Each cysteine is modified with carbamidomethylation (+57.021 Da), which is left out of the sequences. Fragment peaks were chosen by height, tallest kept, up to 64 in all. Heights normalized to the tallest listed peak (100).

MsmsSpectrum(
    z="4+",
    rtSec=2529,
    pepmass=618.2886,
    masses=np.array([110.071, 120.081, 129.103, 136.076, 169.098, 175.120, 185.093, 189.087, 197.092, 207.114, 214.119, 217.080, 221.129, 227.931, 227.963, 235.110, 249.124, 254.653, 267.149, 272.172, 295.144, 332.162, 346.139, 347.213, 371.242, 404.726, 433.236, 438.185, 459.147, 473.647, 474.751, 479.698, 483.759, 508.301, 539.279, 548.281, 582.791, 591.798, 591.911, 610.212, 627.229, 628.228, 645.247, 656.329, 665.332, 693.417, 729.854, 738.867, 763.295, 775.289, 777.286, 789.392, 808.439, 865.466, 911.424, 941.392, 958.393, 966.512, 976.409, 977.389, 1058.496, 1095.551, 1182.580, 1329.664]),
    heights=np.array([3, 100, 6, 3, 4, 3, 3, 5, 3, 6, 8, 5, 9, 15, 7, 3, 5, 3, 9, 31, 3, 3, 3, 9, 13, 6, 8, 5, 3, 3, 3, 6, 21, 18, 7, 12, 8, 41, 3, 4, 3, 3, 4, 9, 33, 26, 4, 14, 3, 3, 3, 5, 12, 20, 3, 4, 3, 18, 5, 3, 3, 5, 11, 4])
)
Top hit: VNNDDSFTTFFSETGN[+0.9840]GKHVPR (secure, 99%)
Modified residues: deamidation on N16
Elemental formula: C107H156N30O38
Error: +2.3 ppm
Matched intensity: 86%
Backbone bonds with an ion: 15 of 21
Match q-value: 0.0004
Neutral mass: 2469.125 Da
Peak labels: y1+ at 175.120, y2+ at 272.172, y3+ at 371.242, y4+ at 508.301, y4++ at 254.653, y6+ at 693.417, y6++ at 347.213, y7+ at 808.439, y7++ at 404.726, y8+ at 865.466, y8++ at 433.236, y9+ at 966.512, y9++ at 483.759, y10+ at 1095.551, y10++ at 548.281, y11+ at 1182.580, y11++ at 591.798, y12+ at 1329.664, y12++ at 665.332, y13++ at 738.867, y14++ at 789.392, b2+ at 214.119, b6+ at 645.247, y9-H2O++ at 474.751, y10-H2O++ at 539.279, y11-H2O++ at 582.791, y12-H2O++ at 656.329, y13-H2O++ at 729.854, b2-NH3+ at 197.092, b6-NH3+ at 628.228, b7-NH3+ at 775.289, b9-H2O+ at 976.409, b9-NH3+ at 977.389, int. SE-CO at 189.087, int. SF-CO at 207.114, int. SE at 217.080, int. FT-CO at 221.129, int. SF at 235.110, int. FT at 249.124, int. FF-CO at 267.149, int. FF at 295.144, int. NNDD at 459.147, imm(H) at 110.071, imm(F) at 120.081

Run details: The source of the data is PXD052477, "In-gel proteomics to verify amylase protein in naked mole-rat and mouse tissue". The study covers Mus musculus and Heterocephalus glaber. Tissue homogenized in RIPA, SDS-PAGE, gel bands (22-65 kDa) excised, reduced, alkylated, trypsin digested, StageTip cleanup; nanoLC C18 on Orbitrap Exploris 480 with FAIMS (-40/-60 V), DDA top 12. Protease: trypsin. These are HCD spectra acquired on Orbitrap Exploris 480.